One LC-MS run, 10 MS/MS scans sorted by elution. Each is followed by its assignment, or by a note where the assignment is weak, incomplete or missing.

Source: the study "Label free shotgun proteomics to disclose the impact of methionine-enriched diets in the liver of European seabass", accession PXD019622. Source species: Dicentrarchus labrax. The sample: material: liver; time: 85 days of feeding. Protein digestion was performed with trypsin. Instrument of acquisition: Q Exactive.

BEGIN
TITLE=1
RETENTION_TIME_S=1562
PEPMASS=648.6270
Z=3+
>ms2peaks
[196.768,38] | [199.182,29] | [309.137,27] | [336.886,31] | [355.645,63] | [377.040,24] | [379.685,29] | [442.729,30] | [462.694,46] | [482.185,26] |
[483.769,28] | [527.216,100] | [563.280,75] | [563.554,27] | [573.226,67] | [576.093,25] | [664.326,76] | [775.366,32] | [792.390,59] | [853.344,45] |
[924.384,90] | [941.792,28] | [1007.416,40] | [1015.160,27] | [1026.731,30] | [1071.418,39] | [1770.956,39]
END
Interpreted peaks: 527.216 b9²⁺; 924.384 b8; 664.326 y8; 563.280 y7; 573.226 b5; 355.645 b6²⁺; 792.390 y9; 462.694 b8²⁺; 775.366 y9-NH3
ID: HGC(cam)AFHVDEVQTGGGSTGK (probable)
Mods: carbamidomethylation on C3 | Formula: C80H122N26O29S | Calculated monoisotopic mass: 1942.8592 Da | Explained intensity: 52% | Protein's organism: Dicentrarchus labrax

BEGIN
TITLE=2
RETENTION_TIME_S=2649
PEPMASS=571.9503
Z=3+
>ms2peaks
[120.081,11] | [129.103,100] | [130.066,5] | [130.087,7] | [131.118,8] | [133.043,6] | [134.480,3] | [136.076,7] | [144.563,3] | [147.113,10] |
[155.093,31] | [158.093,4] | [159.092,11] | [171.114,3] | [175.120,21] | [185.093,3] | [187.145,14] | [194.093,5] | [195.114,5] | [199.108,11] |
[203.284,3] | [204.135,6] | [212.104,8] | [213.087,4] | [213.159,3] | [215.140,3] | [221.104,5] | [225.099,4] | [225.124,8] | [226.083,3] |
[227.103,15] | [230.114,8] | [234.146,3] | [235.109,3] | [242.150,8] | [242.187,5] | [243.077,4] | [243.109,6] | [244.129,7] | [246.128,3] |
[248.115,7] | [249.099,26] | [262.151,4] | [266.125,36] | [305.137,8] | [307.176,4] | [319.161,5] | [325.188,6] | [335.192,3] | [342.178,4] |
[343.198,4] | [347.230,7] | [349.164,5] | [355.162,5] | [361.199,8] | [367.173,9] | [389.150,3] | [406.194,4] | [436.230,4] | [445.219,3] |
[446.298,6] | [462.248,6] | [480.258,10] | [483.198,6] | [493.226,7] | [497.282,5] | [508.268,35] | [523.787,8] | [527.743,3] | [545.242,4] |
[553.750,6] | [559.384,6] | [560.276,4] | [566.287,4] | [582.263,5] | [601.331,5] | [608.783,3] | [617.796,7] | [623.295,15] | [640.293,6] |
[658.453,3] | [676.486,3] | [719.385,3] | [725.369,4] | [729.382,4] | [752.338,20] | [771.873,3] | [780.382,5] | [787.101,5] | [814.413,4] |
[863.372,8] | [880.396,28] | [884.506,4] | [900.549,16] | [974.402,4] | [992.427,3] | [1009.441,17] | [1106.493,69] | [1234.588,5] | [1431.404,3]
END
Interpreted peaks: 1106.493 y8; 266.125 b2; 508.268 y3; 880.396 y6; 249.099 b2-NH3; 175.120 y1; 752.338 y5; 1009.441 y7; 227.103 internal-PE; 623.295 y4; 187.145 internal-TL-CO; 120.081 imm F; 159.092 imm W; 199.108 internal-PE-CO; 480.258 b4; 367.173 b3; 230.114 internal-QT; 863.372 y6-NH3; 212.104 internal-QT-H2O; 361.199 y2; 248.115 b2-H2O; 617.796 y9²⁺; 462.248 b4-H2O; 553.750 y8²⁺; 325.188 internal-QTL-H2O; 1234.588 y9; 242.187 internal-LK; 355.162 internal-PEQ; 349.164 b3-H2O; 780.382 y12-NH3²⁺; 343.198 internal-QTL; 158.093 y1-NH3; 545.242 y8-NH3²⁺; 215.140 internal-TL; 246.128 y3-NH3²⁺
ID: HQTLKPEQEDFWR (secure)
Mods: none | Formula: C77H112N22O23 | Calculated monoisotopic mass: 1712.8271 Da | Explained intensity: 51%

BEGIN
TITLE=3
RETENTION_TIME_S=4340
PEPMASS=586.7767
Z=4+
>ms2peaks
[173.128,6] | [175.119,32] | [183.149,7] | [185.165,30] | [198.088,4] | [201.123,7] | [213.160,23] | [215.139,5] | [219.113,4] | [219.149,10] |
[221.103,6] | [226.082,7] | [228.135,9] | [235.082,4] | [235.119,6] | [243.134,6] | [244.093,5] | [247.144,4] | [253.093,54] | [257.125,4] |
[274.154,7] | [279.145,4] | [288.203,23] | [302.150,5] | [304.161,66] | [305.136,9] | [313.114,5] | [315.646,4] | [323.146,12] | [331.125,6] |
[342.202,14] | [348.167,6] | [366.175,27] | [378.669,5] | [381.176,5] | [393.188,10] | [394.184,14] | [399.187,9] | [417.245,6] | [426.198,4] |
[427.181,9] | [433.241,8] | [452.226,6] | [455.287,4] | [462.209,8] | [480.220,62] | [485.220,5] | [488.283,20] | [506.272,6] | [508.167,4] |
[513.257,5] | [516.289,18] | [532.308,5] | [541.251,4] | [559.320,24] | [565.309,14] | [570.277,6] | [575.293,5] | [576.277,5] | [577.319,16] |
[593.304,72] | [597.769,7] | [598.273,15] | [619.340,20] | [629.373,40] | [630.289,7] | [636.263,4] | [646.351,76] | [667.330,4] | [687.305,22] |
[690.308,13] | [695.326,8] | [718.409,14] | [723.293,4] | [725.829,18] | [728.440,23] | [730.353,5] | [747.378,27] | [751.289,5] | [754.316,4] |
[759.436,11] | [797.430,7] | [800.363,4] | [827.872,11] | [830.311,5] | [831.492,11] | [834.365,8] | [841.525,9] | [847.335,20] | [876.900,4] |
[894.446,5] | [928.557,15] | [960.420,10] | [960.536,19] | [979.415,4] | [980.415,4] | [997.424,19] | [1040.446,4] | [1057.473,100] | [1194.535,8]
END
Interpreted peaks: 1057.473 y9; 593.304 b5; 304.161 y2; 480.220 b4; 253.093 b2; 175.119 y1; 366.175 b3; 747.378 b7; 687.305 y6; 847.335 y7; 725.829 y13²⁺; 565.309 a5; 394.184 internal-AGQH; 690.308 y12²⁺; 323.146 internal-GQH; 827.872 y15²⁺; 960.420 y8; 228.135 internal-IN; 1194.535 y10; 462.209 b4-H2O; 630.289 y5; 597.769 y10²⁺; 452.226 a4; 348.167 b3-H2O; 235.119 internal-HP; 302.150 internal-PGF; 576.277 b5-NH3; 575.293 b5-H2O; 830.311 y7-NH3; 730.353 b7-NH3; 894.446 b8; 1040.446 y9-NH3; 235.082 b2-H2O; 257.125 internal-AGQ; 219.113 internal-FA; 315.646 y5²⁺
ID: DHINLPGFAGQHPLC(cam)GPNDER (secure)
Mods: carbamidomethylation on C15 | Formula: C100H150N32O32S | Calculated monoisotopic mass: 2343.0815 Da | Explained intensity: 49% | Protein's organism: Dicentrarchus labrax
Apparently also in the isolation window: VLELVSVTANK, 2+, precursor 586.85. Ions: 213.160 b2; 342.202 b3; 433.241 y4; 455.287 b4; 532.308 y5; 619.340 y6; 718.409 y7; 831.492 y8; 960.536 y9

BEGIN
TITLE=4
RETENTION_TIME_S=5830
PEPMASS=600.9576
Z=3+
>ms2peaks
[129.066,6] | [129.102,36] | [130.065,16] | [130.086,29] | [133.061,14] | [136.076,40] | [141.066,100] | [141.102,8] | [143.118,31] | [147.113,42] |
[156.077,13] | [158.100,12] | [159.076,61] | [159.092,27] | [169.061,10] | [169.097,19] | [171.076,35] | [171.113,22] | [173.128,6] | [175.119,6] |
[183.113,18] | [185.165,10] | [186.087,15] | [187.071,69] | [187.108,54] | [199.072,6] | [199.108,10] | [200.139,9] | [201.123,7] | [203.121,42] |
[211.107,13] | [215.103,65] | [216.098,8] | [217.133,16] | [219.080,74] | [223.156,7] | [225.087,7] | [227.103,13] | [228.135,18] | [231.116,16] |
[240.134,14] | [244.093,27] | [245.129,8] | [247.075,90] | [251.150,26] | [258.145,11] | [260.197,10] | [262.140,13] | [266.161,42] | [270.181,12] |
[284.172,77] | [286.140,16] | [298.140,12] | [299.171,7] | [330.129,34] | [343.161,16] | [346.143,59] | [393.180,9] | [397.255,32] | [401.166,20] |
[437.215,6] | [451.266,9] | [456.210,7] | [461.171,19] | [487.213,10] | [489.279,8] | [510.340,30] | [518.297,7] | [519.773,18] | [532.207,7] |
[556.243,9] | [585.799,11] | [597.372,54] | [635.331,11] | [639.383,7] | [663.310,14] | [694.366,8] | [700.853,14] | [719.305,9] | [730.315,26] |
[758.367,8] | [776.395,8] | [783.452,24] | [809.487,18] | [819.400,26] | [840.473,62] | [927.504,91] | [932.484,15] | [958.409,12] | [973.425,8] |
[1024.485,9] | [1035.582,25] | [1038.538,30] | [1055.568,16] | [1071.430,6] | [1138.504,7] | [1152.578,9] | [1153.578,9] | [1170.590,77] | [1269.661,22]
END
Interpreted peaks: 927.504 y8; 1170.590 y10; 284.172 y2; 187.071 b2; 840.473 y7; 159.076 a2; 346.143 internal-VDM; 597.372 y5; 147.113 y1; 266.161 y2-H2O; 129.102 y1-H2O; 330.129 internal-DVD; 397.255 y3; 1038.538 y9-NH3; 510.340 y4; 130.086 y1-NH3; 159.092 imm W; 783.452 y6; 1269.661 y11; 401.166 b4; 461.171 internal-DVDM; 519.773 y9-NH3²⁺; 286.140 b3; 1055.568 y9; 343.161 internal-VDQ; 700.853 y12²⁺; 258.145 a3; 635.331 y11²⁺; 585.799 y10²⁺; 169.061 b2-H2O; 1153.578 y10-H2O 13C; 451.266 internal-SLLH; 1152.578 y10-H2O; 758.367 y13²⁺; 532.207 b5
ID: ADVDMVDQSGWSLLHK (secure)
Mods: none | Formula: C78H121N21O26S | Calculated monoisotopic mass: 1799.8512 Da | Explained intensity: 48% | Protein's organism: Dicentrarchus labrax
Apparently also in the isolation window: LGQVDFSHFHGENLTYYMDK, 4+, precursor 601.03. Ions: 171.113 b2; 262.140 y2; 299.171 b3; 393.180 y3; 556.243 y4; 719.305 y5

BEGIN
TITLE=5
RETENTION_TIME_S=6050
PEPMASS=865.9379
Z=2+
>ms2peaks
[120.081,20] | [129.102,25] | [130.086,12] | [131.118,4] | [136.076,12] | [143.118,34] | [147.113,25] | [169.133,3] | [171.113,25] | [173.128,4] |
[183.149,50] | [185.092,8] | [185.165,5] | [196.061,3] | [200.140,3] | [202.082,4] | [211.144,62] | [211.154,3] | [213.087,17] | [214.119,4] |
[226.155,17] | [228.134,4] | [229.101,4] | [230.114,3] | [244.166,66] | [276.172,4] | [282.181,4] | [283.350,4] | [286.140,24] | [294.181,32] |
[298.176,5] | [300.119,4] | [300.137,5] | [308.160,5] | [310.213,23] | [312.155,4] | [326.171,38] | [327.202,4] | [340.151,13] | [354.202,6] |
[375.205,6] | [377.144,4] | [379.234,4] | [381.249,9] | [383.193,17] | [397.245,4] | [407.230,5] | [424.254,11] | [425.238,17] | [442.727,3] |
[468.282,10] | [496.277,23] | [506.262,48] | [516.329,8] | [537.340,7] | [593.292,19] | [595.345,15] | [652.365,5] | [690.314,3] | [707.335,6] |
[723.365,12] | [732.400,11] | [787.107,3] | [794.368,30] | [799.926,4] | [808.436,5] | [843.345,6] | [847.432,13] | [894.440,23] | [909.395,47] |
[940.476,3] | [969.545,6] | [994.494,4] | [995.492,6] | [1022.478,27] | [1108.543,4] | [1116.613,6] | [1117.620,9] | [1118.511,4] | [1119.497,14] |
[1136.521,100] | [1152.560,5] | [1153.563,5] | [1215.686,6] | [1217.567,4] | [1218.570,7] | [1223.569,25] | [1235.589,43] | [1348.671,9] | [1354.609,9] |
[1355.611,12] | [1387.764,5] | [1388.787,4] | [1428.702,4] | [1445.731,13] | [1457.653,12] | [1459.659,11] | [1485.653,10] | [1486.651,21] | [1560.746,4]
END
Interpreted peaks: 1136.521 y10; 211.144 internal-PL; 183.149 internal-PL-CO; 506.262 y4; 909.395 y8; 1235.589 y11; 326.171 internal-DPL; 143.118 a2; 294.181 y2; 794.368 y7; 1022.478 y9; 171.113 b2; 129.102 y1-H2O; 147.113 y1; 286.140 b3; 310.213 internal-PLV; 496.277 b5; 120.081 imm F; 593.292 y5; 425.238 internal-VDPL; 383.193 b4; 213.087 internal-DP; 595.345 b6; 1119.497 y10-NH3; 1445.731 y13; 723.365 y13²⁺; 130.086 y1-NH3; 424.254 internal-PLVN; 468.282 a5; 1348.671 y12; 185.092 internal-SP; 1218.570 y11-NH3; 537.340 internal-PLVNL; 707.335 y6; 652.365 internal-PLVNLD; 202.082 internal-SN; 214.119 internal-VN; 1118.511 y10-H2O; 300.119 internal-SPD; 228.134 internal-NL; 276.172 y2-H2O; 312.155 internal-VDP; 1428.702 y13-NH3; 1560.746 y14; 327.202 internal-LVN; 690.314 y6-NH3; 200.140 internal-NL-CO
ID: AVDPLVNLDSNSPDFK (secure)
Mods: none | Formula: C76H119N19O27 | Calculated monoisotopic mass: 1729.8523 Da | Explained intensity: 68% | Protein's organism: Dicentrarchus labrax

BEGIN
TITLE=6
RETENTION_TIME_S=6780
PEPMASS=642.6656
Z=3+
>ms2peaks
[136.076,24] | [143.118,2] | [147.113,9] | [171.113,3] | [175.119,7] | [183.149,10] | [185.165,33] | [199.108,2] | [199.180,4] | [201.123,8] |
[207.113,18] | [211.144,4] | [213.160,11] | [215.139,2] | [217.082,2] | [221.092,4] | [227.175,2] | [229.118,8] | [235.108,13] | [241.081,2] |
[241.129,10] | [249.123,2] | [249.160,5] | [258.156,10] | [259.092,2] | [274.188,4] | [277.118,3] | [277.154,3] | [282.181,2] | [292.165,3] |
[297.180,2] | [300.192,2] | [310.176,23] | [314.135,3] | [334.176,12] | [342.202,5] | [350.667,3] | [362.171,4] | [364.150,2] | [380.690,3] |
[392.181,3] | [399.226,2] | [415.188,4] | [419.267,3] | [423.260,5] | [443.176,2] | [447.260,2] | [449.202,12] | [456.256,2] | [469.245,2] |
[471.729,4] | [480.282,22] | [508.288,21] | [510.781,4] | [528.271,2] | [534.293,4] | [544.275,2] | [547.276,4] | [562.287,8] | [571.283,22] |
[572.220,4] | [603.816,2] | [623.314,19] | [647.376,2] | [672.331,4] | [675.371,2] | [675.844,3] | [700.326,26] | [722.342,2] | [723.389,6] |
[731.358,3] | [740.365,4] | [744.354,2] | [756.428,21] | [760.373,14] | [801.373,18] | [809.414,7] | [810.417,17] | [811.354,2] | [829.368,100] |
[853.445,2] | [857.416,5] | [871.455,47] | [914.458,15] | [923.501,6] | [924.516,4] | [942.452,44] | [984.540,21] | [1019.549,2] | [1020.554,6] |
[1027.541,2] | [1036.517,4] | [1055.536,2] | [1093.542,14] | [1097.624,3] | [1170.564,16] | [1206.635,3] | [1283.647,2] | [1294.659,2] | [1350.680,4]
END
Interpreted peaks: 829.368 b7; 871.455 y7; 942.452 b8; 700.326 b6; 136.076 imm Y; 310.176 y2; 480.282 y4; 571.283 b5; 984.540 y8; 756.428 y6; 801.373 a7; 1170.564 b10; 914.458 a8; 334.176 internal-LYG; 449.202 internal-DLYG; 258.156 b2; 241.129 b2-NH3; 147.113 y1; 201.123 internal-LD-CO; 229.118 internal-LD; 423.260 y3; 342.202 internal-LLD; 249.160 internal-LY-CO; 471.729 b8²⁺; 415.188 b7²⁺; 199.180 internal-LL-CO; 221.092 internal-YG; 672.331 a6; 572.220 internal-PTDEE; 1097.624 y9; 292.165 y2-H2O; 392.181 internal-DLY; 314.135 internal-PTD; 277.154 internal-LY; 171.113 internal-GL; 350.667 b6²⁺; 199.108 internal-PT; 443.176 internal-PTDE; 811.354 b7-H2O; 227.175 internal-LL; 456.256 b4; 1283.647 b11; 143.118 internal-GL-CO; 447.260 internal-LYGL; 217.082 internal-TD; 259.092 internal-EE; 1055.536 b9; 528.271 b9²⁺; 241.081 internal-EE-H2O; 1027.541 a9; 853.445 y7-H2O
ID: TRPTDEELLDLYGLYK (secure)
Mods: none | Formula: C87H136N20O29 | Calculated monoisotopic mass: 1924.9782 Da | Explained intensity: 65% | Protein's organism: Dicentrarchus labrax

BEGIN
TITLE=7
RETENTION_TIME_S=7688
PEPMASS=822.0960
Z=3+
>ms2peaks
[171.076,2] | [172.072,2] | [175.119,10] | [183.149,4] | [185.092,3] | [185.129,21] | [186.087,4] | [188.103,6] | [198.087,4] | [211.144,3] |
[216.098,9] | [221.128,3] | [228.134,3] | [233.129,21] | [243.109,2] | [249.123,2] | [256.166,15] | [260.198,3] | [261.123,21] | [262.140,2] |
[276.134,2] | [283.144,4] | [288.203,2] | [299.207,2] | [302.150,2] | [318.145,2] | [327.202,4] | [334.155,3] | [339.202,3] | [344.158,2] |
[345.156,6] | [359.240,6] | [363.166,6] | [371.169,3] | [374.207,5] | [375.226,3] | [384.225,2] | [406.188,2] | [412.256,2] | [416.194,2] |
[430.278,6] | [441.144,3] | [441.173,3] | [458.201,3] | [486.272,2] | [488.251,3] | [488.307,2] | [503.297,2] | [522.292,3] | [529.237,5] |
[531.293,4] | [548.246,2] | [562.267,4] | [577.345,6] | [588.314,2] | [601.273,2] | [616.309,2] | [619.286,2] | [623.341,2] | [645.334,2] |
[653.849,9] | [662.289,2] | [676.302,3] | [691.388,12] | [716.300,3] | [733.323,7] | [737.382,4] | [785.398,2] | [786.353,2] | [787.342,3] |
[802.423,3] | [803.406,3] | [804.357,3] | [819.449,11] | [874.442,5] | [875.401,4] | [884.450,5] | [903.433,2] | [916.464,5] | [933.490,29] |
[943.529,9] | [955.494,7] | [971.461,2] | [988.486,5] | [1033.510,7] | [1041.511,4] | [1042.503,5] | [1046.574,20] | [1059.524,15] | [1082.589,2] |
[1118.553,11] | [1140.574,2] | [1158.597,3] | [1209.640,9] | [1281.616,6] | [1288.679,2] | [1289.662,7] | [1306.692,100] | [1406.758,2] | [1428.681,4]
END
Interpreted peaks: 1306.692 y11; 933.490 y8; 233.129 internal-PY-CO; 261.123 internal-PY; 185.129 b2; 1046.574 y9; 256.166 b3; 1059.524 b12; 691.388 y6; 819.449 y7; 175.119 y1; 653.849 y11²⁺; 1209.640 y10; 216.098 internal-TN; 1289.662 y11-NH3; 577.345 y5; 363.166 internal-GFGT; 430.278 y4; 359.240 y3; 188.103 internal-TN-CO; 1042.503 b12-NH3; 374.207 internal-PYL; 916.464 y8-NH3; 874.442 b10; 988.486 b11; 531.293 b6; 198.087 internal-TN-H2O; 1041.511 b12-H2O; 186.087 internal-NA; 327.202 b4; 488.251 internal-PYLN; 802.423 y7-NH3; 803.406 b9; 228.134 internal-LN; 371.169 internal-NANA; 1158.597 b13; 503.297 a6; 299.207 a4; 384.225 b5; 1140.574 y22²⁺; 276.134 internal-AGF; 243.109 internal-NQ; 971.461 b11-NH3; 616.309 internal-PYLNQ; 645.334 y11-NH3²⁺; 785.398 b9-H2O; 344.158 internal-GTNA; 288.203 y2; 588.314 b7
ID: ALAAGFGTNANAVPYLNQNFAALR (secure)
Mods: none | Formula: C111H170N32O32 | Calculated monoisotopic mass: 2463.2659 Da | Explained intensity: 71% | Protein's organism: Dicentrarchus labrax

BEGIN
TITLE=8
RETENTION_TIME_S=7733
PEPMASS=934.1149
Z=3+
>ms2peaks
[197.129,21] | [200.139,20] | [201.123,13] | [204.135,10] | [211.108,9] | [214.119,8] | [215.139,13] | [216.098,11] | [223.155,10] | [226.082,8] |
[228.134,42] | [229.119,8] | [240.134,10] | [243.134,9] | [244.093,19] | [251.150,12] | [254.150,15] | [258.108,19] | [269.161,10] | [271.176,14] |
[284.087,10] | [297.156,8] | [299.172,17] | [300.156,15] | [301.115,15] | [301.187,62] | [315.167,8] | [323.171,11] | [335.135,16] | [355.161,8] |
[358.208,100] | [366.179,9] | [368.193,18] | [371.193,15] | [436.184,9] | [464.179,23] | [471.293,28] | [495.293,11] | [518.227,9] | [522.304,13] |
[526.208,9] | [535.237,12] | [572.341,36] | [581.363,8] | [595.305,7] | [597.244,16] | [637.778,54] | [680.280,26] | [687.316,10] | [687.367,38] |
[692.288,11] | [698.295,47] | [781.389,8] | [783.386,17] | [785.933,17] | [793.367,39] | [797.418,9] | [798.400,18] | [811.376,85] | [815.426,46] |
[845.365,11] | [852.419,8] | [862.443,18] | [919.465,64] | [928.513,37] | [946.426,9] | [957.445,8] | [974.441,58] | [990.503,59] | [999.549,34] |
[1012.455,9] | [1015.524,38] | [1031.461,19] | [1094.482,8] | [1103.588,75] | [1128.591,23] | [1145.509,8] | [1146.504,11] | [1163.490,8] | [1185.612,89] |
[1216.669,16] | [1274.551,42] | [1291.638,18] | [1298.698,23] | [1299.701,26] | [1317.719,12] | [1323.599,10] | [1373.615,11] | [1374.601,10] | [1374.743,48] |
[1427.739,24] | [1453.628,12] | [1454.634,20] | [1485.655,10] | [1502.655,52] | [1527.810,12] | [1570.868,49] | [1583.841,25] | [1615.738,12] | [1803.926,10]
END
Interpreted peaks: 358.208 y4; 1185.612 y12; 811.376 b7; 301.187 y3; 974.441 b8; 637.778 b11²⁺; 1502.655 b13; 698.295 b6; 815.426 y8; 1274.551 b11; 793.367 b7-H2O; 687.367 y7; 928.513 y9; 572.341 y6; 999.549 y10; 471.293 y5; 680.280 b6-H2O; 1299.701 y13 13C; 1427.739 y14; 1128.591 y11; 1298.698 y13; 464.179 internal-YGNE; 197.129 internal-TI-H2O; 244.093 internal-NE; 1031.461 b9; 258.108 internal-GEA; 798.400 y8-NH3; 783.386 a7; 335.135 internal-YGN; 597.244 b5; 300.156 internal-EIG; 301.115 internal-GNE; 371.193 internal-IGEA; 215.139 internal-TI; 201.123 internal-ID-CO; 251.150 b2; 1615.738 b14; 1373.615 b12; 216.098 internal-NE-CO; 1146.504 b10 13C; 204.135 y2; 223.155 a2; 687.316 b12²⁺; 366.179 b3; 243.134 internal-EI; 526.208 b4; 797.418 y8-H2O; 229.119 internal-ID; 1145.509 b10; 226.082 internal-NE-H2O
ID: HIDC(cam)ATIYGNEVEIGEALQDTLGPGK (probable)
Mods: carbamidomethylation on C4 | Formula: C120H190N32O43S | Calculated monoisotopic mass: 2799.3385 Da | Explained intensity: 61% | Protein's organism: Dicentrarchus labrax

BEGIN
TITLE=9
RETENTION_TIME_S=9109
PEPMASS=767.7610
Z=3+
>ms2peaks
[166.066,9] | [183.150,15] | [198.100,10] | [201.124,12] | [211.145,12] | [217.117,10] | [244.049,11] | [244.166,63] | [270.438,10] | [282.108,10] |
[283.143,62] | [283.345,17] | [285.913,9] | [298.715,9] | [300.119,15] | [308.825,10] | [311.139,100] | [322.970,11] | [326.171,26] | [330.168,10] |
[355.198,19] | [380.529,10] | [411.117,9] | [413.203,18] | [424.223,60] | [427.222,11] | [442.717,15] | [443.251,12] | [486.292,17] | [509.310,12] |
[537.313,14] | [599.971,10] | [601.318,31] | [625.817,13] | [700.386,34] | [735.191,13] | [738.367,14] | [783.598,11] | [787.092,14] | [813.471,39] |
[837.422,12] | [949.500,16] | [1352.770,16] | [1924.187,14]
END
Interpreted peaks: 311.139 b2; 244.166 y2; 283.143 a2; 424.223 b3; 813.471 y7; 700.386 y6; 601.318 y5; 326.171 internal-LPD; 355.198 y3-H2O; 413.203 internal-LPDS; 486.292 y4; 1352.770 y12; 949.500 b8; 183.150 internal-LP-CO; 300.119 internal-PDS; 443.251 internal-LDTL; 201.124 internal-SL; 211.145 internal-LP; 427.222 internal-PLDT; 282.108 internal-PDS-H2O; 330.168 internal-LDT
ID: YFILPDSLPLDTLLVDIEPK (probable)
Mods: none | Formula: C110H173N21O32 | Calculated monoisotopic mass: 2300.2556 Da | Explained intensity: 69% | Protein's organism: Dicentrarchus labrax

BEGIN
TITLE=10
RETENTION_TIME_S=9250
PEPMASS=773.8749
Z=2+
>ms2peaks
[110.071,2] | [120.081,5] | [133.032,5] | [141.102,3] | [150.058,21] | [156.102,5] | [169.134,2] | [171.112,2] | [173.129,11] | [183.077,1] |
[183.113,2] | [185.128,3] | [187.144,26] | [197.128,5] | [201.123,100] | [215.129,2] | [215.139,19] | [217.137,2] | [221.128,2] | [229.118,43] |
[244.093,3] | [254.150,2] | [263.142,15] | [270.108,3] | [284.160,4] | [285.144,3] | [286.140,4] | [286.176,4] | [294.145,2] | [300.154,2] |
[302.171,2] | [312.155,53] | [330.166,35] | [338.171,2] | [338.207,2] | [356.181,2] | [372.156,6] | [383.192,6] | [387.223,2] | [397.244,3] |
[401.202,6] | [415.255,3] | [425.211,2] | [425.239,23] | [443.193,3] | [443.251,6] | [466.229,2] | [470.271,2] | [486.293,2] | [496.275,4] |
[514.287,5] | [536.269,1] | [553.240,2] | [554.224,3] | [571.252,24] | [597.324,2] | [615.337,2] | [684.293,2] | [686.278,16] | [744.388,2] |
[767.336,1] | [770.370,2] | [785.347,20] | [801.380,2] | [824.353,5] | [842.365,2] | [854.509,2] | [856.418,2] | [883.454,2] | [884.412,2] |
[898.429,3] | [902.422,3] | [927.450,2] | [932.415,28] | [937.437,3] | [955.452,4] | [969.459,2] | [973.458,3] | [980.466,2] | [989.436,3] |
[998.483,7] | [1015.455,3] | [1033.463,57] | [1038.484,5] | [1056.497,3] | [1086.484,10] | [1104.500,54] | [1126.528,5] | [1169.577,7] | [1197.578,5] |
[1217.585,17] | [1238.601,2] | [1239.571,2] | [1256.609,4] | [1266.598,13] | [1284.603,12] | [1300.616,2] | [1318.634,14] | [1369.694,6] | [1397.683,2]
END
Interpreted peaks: 201.123 b2; 1104.500 y9; 312.155 b3-H2O; 330.166 b3; 425.239 b4-H2O; 1217.585 y10; 173.129 a2; 1086.484 y9-H2O; 443.251 b4; 415.255 a4; 183.113 b2-H2O; 302.171 a3
ID: ISELEVEDENEIK (favoured)